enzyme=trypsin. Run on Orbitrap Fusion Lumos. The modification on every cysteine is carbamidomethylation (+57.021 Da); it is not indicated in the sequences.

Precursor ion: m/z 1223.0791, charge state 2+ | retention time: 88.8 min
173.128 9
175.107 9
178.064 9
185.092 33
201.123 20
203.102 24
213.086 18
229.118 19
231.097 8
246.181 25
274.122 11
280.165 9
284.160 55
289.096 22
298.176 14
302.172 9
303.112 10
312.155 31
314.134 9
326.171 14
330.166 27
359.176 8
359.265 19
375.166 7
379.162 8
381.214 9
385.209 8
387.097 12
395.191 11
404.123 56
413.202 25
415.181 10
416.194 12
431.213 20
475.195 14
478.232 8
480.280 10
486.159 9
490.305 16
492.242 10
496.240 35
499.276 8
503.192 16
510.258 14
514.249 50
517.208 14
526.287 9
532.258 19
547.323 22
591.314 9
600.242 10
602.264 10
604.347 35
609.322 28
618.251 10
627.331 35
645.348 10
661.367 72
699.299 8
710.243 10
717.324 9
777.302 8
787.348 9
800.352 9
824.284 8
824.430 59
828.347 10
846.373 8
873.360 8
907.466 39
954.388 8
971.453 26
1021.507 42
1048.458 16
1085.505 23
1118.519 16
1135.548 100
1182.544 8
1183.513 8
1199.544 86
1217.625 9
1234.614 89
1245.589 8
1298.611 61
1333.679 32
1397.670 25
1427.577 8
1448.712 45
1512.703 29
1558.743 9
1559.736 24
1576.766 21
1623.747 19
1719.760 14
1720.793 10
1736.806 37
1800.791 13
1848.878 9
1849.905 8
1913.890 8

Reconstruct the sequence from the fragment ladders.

For precursor m/z 1223.0791 and charge 2+: neutral mass 2444.144 Da.

y ions: C-terminus first, starting mass water plus a proton (19.018):
y2 246.181: +227.163 = a gap that may be K + V (this step gives no order)
y3 359.265: +113.084 = L/I
y4 490.305: +131.040 = M
y5 547.323: +57.018 = G
y6 604.347: +57.024 = G
y7 661.367: +57.020 = G
y8 824.430: +163.063 = Y
y9 971.453: +147.023 = M(+15.99)
y10 1085.505: +114.052 = N
y11 1199.544: +114.039 = N
y12 1298.611: +99.067 = V
y13 1397.670: +99.059 = V
y14 1512.703: +115.033 = D
y16 1800.791: +288.088 = a gap that may be C(+57.02) + Q (this step gives no order)
y17 1913.890: +113.099 = L/I
Subtracting the last y ion from MH+: 531.26 = residues not identified by this step

b ladder as read from the N-terminus, with a proton (1.007) as the base:
b2 203.102: +202.095 = a gap that may be A + M, or T + T (this step gives no order)
b3 302.172: +99.070 = V
b4 431.213: +129.041 = E
b5 532.258: +101.045 = T
b6 645.348: +113.090 = L/I
b? 1048.458: +403.110 = residues not identified by this step

Putting the steps together: <202.095>VETL<288.088>DVVNNM(ox)YGGGML<227.163>. This is not a full sequence. Leu and Ile weigh the same, so both are written L.

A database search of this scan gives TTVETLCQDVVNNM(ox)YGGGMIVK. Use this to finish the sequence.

TT accounts for the 202.095 gap (calc. 202.095).
C(cam)Q accounts for the 288.088 gap (calc. 288.089).
VK accounts for the 227.163 gap (calc. 227.163).
Peptide mass: 2444.139 Da (calculated).

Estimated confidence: 99%
Marked peaks:
mz,ion
1135.55,y11-64
1234.61,y12-64
1199.54,y11
661.37,y7
1298.61,y12
824.43,y8
404.12,int(CQD)
284.16,b3-18
514.25,b5-18
1448.71,y14-64
1021.51,y10-64
907.47,y9-64
1736.81,y16-64
604.35,y6
627.33,b6-18
185.09,b2-18
1333.68,y13-64
312.16,int(TVE-18)
1512.70,y14
330.17,int(TVE)
971.45,y9
246.18,y2
413.20,b4-18
1397.67,y13
203.10,b2
1085.51,y10
289.10,int(CQ)
547.32,y5
1576.77,y15-64
201.12,int(TV)
431.21,b4
1623.75,y15-17
532.26,b5
359.27,y3
229.12,int(VE)
213.09,int(ET-18)
503.19,int(CQDV)
490.31,y4
1048.46,b9
517.21,int(LCQD)
475.20,int(VNNM(ox))
1800.79,y16
274.12,int(LC)
303.11,int(GGGM)
645.35,b6
173.13,int(TV-28)
175.11,a2
302.17,b3
231.10,int(ET)
1913.89,y17
359.18,int(GGMI)
1182.54,y11-17
375.17,int(TLC)